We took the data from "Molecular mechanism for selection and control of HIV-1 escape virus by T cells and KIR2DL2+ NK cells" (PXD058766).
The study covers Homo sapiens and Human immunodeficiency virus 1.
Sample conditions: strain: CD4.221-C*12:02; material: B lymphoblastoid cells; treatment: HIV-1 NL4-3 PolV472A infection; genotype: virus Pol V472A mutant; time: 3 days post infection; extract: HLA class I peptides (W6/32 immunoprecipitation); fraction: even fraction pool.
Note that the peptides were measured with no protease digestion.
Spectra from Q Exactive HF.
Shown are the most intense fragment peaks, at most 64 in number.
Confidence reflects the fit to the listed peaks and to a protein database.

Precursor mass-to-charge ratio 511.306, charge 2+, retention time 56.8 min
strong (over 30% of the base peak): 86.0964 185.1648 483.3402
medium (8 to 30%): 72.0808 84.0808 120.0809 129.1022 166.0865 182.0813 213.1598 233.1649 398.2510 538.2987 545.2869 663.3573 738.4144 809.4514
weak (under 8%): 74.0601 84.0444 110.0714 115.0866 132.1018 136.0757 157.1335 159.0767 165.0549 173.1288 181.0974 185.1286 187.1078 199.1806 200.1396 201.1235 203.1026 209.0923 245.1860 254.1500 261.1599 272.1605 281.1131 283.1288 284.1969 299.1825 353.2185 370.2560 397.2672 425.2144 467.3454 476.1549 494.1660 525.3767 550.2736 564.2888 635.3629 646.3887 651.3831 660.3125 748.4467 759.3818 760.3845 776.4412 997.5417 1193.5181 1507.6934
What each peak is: [(182.0813, "y1"), (425.2144, "y3"), (538.2987, "y4"), (651.3831, "y5"), (738.4144, "y6"), (809.4514, "y7"), (213.1598, "b2"), (284.1969, "b3"), (353.2185, "b4-H2O"), (185.1648, "a2"), (157.1335, "int. IA-CO"), (159.0767, "int. AS"), (173.1288, "int. SI-CO"), (185.1286, "int. IA"), (201.1235, "int. SI"), (254.1500, "int. IAS-H2O"), (272.1605, "int. IAS"), (72.0808, "Imm-V"), (86.0964, "Imm-L/I"), (136.0757, "Imm-Y")]
ID: VIASIISRY
Match confidence: 99%
Calculated monoisotopic mass: 1020.5968 Da
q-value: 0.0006
Source protein: Transcription termination factor 1, mitochondrial (MTERF1, Q99551)
Organism: Homo sapiens
Precursor neutral mass: 1020.597 Da